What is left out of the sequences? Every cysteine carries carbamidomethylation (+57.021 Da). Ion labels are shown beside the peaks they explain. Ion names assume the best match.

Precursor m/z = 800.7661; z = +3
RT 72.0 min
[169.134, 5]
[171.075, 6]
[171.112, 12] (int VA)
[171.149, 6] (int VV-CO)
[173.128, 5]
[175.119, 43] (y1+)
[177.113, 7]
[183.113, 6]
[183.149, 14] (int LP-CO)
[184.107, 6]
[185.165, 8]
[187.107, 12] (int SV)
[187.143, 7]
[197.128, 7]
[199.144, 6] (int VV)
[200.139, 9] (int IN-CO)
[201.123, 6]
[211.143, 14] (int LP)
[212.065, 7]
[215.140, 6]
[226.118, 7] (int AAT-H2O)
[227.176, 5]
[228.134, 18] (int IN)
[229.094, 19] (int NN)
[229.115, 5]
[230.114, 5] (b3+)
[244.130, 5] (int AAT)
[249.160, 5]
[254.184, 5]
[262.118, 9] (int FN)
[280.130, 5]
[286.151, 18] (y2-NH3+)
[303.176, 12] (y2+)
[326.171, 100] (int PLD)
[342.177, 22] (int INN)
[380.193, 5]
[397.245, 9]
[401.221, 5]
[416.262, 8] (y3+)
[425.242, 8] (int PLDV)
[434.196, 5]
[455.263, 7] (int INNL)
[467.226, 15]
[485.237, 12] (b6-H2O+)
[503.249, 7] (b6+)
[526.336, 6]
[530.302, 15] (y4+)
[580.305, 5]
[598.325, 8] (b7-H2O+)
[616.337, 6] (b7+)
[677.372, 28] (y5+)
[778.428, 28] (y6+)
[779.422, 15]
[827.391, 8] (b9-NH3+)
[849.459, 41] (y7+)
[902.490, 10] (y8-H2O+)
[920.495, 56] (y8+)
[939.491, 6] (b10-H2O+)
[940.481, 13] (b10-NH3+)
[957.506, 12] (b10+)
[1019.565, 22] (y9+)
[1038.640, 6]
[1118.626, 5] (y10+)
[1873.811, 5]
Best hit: AGTSSVINNLPLDVVAATFNLQR (prob. 0.99)
Theoretical neutral mass: 2399.2809 Da
Explained intensity: 78%
Bond coverage: 14 of 22
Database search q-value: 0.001
Peptide ends: one end was not made by the enzyme

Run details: Cleaved with trypsin. Fragmentation was carried out by HCD.